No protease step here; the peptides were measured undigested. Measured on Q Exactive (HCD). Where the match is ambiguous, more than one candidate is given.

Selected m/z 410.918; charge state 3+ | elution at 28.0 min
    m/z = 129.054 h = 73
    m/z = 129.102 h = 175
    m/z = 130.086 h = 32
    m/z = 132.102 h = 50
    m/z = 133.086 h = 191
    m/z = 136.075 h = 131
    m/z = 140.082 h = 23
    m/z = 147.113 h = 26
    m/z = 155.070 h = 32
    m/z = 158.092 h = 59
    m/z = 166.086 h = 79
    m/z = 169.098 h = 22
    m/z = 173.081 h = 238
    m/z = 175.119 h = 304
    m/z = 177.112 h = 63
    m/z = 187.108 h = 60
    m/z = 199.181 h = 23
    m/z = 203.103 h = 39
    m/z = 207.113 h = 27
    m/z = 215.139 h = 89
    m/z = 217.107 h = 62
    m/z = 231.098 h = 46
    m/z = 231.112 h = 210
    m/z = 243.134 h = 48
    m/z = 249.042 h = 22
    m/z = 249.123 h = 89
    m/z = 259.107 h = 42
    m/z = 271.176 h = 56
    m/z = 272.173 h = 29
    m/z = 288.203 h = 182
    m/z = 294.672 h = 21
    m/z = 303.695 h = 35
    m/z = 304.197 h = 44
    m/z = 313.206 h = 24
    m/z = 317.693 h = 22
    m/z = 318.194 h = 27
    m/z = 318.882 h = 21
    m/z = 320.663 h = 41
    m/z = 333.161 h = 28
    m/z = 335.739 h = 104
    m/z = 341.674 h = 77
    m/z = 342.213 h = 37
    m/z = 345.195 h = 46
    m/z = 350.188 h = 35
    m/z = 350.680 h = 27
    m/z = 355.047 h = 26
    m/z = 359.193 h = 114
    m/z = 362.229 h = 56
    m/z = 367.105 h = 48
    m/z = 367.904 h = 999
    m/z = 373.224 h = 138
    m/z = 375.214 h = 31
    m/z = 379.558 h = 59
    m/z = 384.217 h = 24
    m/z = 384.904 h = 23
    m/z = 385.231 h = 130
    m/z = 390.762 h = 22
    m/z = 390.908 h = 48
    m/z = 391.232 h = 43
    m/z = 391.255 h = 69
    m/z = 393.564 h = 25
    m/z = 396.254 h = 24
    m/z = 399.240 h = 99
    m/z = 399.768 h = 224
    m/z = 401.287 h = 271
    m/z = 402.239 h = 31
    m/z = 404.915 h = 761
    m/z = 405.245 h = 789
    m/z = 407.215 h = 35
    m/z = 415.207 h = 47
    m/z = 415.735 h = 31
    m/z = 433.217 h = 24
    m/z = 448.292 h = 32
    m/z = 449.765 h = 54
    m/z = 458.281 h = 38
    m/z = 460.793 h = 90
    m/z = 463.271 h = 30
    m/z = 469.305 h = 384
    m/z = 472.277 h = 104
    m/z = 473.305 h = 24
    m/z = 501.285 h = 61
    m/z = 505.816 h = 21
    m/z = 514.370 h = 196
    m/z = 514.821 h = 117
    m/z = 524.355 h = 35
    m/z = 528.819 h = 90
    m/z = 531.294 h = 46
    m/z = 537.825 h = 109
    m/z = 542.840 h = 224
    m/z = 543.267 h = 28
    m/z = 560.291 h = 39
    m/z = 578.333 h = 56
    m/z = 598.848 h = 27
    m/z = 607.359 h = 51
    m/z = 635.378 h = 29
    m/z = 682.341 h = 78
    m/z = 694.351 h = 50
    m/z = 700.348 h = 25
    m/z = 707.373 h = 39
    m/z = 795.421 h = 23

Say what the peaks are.
y1 175.119
y2 288.203
y3 401.287
y4 514.370
y5(2+) 335.739
y6(2+) 399.768
y7(3+) 318.882
y8(3+) 367.904
b3 433.217
b5(2+) 359.193
b6(2+) 415.735
b7(2+) 472.277
b8(2+) 528.819
y1-17 158.092
y2-17 271.176
y6-17(2+) 391.255
y7-17(2+) 469.305
y8-17(2+) 542.840
b2-18 259.107
b3-18 415.207
b4-18 543.267
b5-17 700.348
b5-18(2+) 350.188
b5-17(2+) 350.680
b7-18(2+) 463.271
a2 249.123
parent-18(3+) 404.915
parent-17(3+) 405.245

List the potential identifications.
EFRQRIILR
P(correct): 99%